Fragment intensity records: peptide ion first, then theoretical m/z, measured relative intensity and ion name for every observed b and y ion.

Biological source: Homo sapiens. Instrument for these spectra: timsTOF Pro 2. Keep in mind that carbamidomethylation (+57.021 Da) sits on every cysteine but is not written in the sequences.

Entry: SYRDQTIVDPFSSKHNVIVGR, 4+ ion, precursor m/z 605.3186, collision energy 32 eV
331.209;45 (y3)
444.293;63 (y4)
461.783;100 (y8^2)
505.299;11 (y9^2)
522.231;14 (b4)
543.361;12 (y5)
548.815;32 (y10^2)
622.349;12 (y11^2)
650.289;27 (b5)
657.404;37 (y6)
670.875;61 (y12^2)
728.389;62 (y13^2)
751.337;12 (b6)
794.463;11 (y7)
864.421;26 (b7)
922.558;33 (y8)
1006.532;23 (y18^2)
1009.590;39 (y9)
1078.516;26 (b9)
1096.622;50 (y10)
1122.574;12 (b20^2)

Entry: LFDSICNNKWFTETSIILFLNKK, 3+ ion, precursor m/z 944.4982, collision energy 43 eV
261.160;30 (b2)
376.187;50 (b3)
389.251;40 (y3)
438.289;33 (y7^2)
463.219;9 (b4)
502.335;100 (y4)
538.347;19 (y9^2)
576.303;41 (b5)
639.800;41 (b10^2)
649.403;36 (y5)
653.392;9 (y11^2)
703.916;59 (y12^2)
736.333;44 (b6)
762.487;46 (y6)
850.376;16 (b7)
875.571;70 (y7)
878.904;18 (b14^2)
922.420;31 (b15^2)
934.538;19 (y15^2)
964.419;19 (b8)
978.962;42 (b16^2)
988.655;8 (y8)
1048.581;42 (y17^2)
1075.687;39 (y9)
1092.514;51 (b9)
1128.596;27 (y18^2)
1176.735;32 (y10)
1185.138;39 (y19^2)
1222.122;20 (b20^2)
1228.654;10 (y20^2)
1278.594;9 (b10)
1279.143;31 (b21^2)
1286.167;43 (y21^2)
1305.778;30 (y11)
1359.702;28 (y22^2)
1406.825;32 (y12)
1526.710;27 (b12)
1553.894;16 (y13)

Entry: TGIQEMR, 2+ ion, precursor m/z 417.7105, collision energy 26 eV
306.159;64 (y2)
435.202;46 (y3)
563.261;100 (y4)
676.345;8 (y5)
733.366;18 (y6)

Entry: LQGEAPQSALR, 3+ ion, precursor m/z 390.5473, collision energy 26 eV
299.171;68 (b3)
359.240;76 (y3)
446.272;47 (y4)
528.775;71 (y10^2)
811.394;100 (b8)

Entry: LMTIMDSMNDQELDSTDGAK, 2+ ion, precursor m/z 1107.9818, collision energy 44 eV
346.180;53 (b3)
390.198;75 (y4)
459.264;22 (b4)
491.246;71 (y5)
578.278;100 (y6)
693.305;95 (y7)
705.331;18 (b6)
806.389;82 (y8)
923.404;76 (b8)
1063.490;18 (y10)
1152.473;18 (b10)
1178.517;65 (y11)
1280.532;44 (b11)
1292.560;80 (y12)
1423.601;51 (y13)
1510.633;45 (y14)
1522.659;42 (b13)
1625.660;38 (y15)
1637.686;29 (b14)

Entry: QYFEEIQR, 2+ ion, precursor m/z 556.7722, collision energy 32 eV
303.178;24 (y2)
416.262;61 (y3)
439.198;46 (b3)
545.304;66 (y4)
674.347;100 (y5)
821.415;37 (y6)
984.479;10 (y7)

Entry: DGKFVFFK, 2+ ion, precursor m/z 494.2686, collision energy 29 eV
294.181;47 (y2)
301.151;100 (b3)
441.250;38 (y3)
448.219;26 (b4)
540.318;31 (y4)
547.287;38 (b5)
687.386;99 (y5)
694.356;36 (b6)
815.481;23 (y6)

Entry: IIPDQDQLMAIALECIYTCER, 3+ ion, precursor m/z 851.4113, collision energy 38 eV
304.162;60 (y2)
464.192;77 (y3)
501.213;73 (y7^2)
565.240;15 (y4)
622.276;30 (y9^2)
728.303;100 (y5)
810.399;30 (b7)
841.387;30 (y6)
1130.460;81 (y8)
1238.645;74 (b11)
1243.545;32 (y9)
1422.766;15 (b13)
1427.666;16 (y11)

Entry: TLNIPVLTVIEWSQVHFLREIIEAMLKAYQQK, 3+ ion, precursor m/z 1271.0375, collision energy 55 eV
329.182;100 (b3)
442.266;27 (b4)
638.387;21 (b6)
765.425;31 (y6)
991.051;56 (y16^2)
1064.671;46 (b10)
1216.660;12 (y20^2)
1530.821;25 (y25^2)
1587.891;24 (b27^2)
1685.423;47 (y28^2)

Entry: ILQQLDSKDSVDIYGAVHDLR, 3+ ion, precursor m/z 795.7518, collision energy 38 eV
227.175;80 (b2)
288.203;97 (y2)
355.234;69 (b3)
355.701;39 (y6^2)
403.230;15 (y3)
465.743;62 (y8^2)
483.293;56 (b4)
521.282;89 (b9^2)
522.285;32 (y9^2)
540.289;56 (y4)
564.798;18 (b10^2)
579.799;39 (y10^2)
596.377;52 (b5)
639.357;89 (y5)
671.846;63 (b12^2)
672.849;30 (y12^2)
710.394;58 (y6)
711.404;14 (b6)
728.388;32 (b13^2)
767.416;100 (y7)
794.410;41 (y14^2)
798.436;59 (b7)
837.926;59 (y15^2)
838.430;68 (b15^2)
895.439;63 (y16^2)
930.479;97 (y8)
951.981;45 (y17^2)
1016.011;31 (y18^2)
1043.563;17 (y9)
1049.526;49 (b19^2)
1080.040;87 (y19^2)
1106.068;39 (b20^2)
1128.589;63 (b10)
1158.590;42 (y10)
1227.658;14 (b11)
1342.685;63 (b12)
1344.691;34 (y12)
1455.769;14 (b13)
1459.718;15 (y13)

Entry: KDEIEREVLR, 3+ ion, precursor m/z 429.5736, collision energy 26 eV
386.203;11 (b6^2)
387.271;29 (y3)
516.314;31 (y4)
522.296;32 (y8^2)
579.809;100 (y9^2)

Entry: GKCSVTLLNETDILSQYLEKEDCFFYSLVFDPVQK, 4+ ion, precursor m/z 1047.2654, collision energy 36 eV
471.293;77 (y4)
586.320;39 (y5)
598.322;73 (y10^2)
659.819;64 (b12^2)
733.388;100 (y6)
832.456;18 (y7)
945.540;75 (y8)
1032.572;79 (y9)
1211.612;64 (b21^2)
1349.141;18 (b23^2)
1378.170;55 (y22^2)
1496.209;43 (b25^2)
1577.741;20 (b26^2)

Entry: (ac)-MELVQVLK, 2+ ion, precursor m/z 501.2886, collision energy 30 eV
303.101;81 (b2)
359.265;89 (y3)
416.185;70 (b3)
487.324;73 (y4)
515.253;100 (b4)
586.392;59 (y5)
699.476;39 (y6)
828.519;83 (y7)

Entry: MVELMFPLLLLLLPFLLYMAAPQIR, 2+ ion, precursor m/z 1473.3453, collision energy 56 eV
473.243;24 (b4)
513.314;54 (y4)
584.352;22 (y5)
604.283;46 (b5)
751.352;48 (b6)
786.429;50 (y7)
961.489;59 (b8)
1062.576;100 (y9)
1074.573;24 (b9)
1187.657;57 (b10)
1300.741;54 (b11)
1413.825;46 (b12)
1419.782;24 (y12)
1526.909;22 (b13)
1532.866;50 (y13)